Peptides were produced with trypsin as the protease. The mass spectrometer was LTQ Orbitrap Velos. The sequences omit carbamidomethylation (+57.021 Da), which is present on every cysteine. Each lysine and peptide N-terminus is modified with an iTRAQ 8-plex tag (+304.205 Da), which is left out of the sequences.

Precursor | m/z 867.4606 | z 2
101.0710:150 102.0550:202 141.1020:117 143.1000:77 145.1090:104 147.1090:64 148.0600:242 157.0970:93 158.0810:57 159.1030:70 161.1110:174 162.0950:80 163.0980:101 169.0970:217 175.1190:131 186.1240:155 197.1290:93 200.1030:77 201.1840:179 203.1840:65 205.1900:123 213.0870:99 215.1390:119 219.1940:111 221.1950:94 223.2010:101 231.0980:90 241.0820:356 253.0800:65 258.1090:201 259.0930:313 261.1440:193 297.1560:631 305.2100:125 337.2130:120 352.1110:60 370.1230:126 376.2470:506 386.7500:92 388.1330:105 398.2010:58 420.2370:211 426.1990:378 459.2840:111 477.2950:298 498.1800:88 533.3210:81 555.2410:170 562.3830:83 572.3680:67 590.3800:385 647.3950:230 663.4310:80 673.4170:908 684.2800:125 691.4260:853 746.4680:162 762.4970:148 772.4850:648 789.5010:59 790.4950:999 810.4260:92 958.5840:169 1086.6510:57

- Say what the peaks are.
  y1 = 148.0600 | y2 = 261.1440 | b1 = 376.2470 | b2 = 477.2950 | b3 = 590.3800 | b4 = 691.4260 | b5 = 790.4950 | b7 = 958.5840 | b8 = 1086.6510 | b2-H2O = 459.2840 | b3-H2O = 572.3680 | b4-H2O = 673.4170 | b5-H2O = 772.4850 | a3 = 562.3830 | a4 = 663.4310 | a5 = 762.4970 | PA-CO internal = 141.1020 | PA internal = 169.0970 | VP internal = 197.1290 | AQ internal = 200.1030 | TL internal = 215.1390 | EE-CO internal = 231.0980 | EE-H2O internal = 241.0820 | QE internal = 258.1090 | EE internal = 259.0930 | PAQ internal = 297.1560 | EEE-H2O internal = 370.1230 | EEE internal = 388.1330 | PAQE internal = 426.1990 | PAQEE internal = 555.2410 | PAQEEE internal = 684.2800 | immonium Q = 101.0710 | immonium E = 102.0550 | whole tag = 305.2100

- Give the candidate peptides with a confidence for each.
  - ATLTVPAQEEEIE	near certain, 99%